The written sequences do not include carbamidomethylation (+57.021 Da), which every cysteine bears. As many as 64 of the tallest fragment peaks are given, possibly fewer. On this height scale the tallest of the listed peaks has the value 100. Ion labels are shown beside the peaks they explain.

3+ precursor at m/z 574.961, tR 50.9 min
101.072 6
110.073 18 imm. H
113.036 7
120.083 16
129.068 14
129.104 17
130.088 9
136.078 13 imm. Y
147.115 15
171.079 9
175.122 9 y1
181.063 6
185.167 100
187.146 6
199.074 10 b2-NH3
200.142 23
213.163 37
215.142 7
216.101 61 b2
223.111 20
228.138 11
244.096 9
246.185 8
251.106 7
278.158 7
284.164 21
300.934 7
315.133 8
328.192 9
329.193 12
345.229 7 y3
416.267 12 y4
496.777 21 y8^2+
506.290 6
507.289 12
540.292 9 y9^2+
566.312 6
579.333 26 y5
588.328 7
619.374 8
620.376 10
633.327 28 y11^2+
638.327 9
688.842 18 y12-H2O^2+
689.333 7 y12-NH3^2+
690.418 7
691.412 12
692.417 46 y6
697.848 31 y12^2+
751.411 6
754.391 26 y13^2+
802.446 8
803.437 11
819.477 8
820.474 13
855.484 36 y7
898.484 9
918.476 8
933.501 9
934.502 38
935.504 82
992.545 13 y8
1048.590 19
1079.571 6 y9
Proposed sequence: TNIEDASHYLYAGLR (near certain, 99%)
Modifications: none; Theoretical neutral mass: 1721.8373 Da; Share of listed intensity explained: 37%; Cleavages seen: 11 of 14; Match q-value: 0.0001; Neutral mass: 1721.861 Da

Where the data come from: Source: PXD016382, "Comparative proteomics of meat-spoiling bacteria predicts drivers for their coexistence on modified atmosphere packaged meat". Experimental condition: material: bacterial cells; medium: meat simulation medium; time: exponential growth phase. The protease used was trypsin. For these measurements the instrument was Q Exactive HF-X and fragmentation was done by HCD.